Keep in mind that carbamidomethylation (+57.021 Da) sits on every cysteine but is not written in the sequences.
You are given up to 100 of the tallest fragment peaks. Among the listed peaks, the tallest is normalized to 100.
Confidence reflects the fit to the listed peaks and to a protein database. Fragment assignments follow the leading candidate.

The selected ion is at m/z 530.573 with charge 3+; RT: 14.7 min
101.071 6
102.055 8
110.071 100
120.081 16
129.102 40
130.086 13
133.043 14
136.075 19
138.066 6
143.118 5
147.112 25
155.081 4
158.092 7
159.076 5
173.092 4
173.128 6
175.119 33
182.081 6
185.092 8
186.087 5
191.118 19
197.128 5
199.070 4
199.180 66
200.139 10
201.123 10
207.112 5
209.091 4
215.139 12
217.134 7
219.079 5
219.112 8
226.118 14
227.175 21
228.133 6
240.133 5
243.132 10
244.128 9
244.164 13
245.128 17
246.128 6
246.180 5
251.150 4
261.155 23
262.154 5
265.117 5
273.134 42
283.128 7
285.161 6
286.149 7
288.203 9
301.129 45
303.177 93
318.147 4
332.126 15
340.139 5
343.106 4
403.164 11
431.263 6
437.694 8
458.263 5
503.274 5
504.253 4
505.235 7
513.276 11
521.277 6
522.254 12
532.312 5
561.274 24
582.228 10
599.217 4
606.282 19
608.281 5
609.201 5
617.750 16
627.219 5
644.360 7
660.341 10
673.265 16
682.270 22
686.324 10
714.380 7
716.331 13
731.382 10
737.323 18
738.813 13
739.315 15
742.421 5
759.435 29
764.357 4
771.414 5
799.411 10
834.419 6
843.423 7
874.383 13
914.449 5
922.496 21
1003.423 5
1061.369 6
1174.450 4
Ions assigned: y1 = 175.12, y2 = 303.18, y4 = 505.24, y5 = 606.28, y6 = 737.32, y7 = 874.38, y7(2+) = 437.69, y8 = 1003.42, y9(2+) = 582.23, y10(2+) = 617.75, y11(2+) = 682.27, y12(2+) = 738.81, b2 = 227.18, b6 = 716.33, y1-17 = 158.09, y2-17 = 286.15, y11-18(2+) = 673.27, a2 = 199.18, immonium Q = 101.07, immonium E = 102.06, immonium H = 110.07, immonium C(cam) = 133.04, y12(2+) M+1 = 739.32
Putative peptide: ILEACEHMTSDQR
Confidence: 0.99
Other contenders: none in contention
Elemental formula: C63H104N20O24S2 | Calculated monoisotopic mass: 1588.6974 Da | Matched intensity: 41% | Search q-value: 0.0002 | From protein: Exosome complex component RRP40 (EXOSC3, Q9NQT5) | Location: 253-265 | Species: Homo sapiens | Peptide ends: one end was not made by the enzyme | Order not shown by the fragments: S10-D11

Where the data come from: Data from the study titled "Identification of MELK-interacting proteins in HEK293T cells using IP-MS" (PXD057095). Organism of origin: Homo sapiens. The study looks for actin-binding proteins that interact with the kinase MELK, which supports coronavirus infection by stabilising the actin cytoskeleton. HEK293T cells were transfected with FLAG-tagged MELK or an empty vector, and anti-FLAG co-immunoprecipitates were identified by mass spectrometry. Sample conditions: strain: HEK293T; material: cell lysate; extract: anti-FLAG immunoprecipitate, 3×FLAG peptide eluate; time: 48 h after transfection. Proteolysis was carried out with trypsin. Instrument: Q Exactive HF, HCD.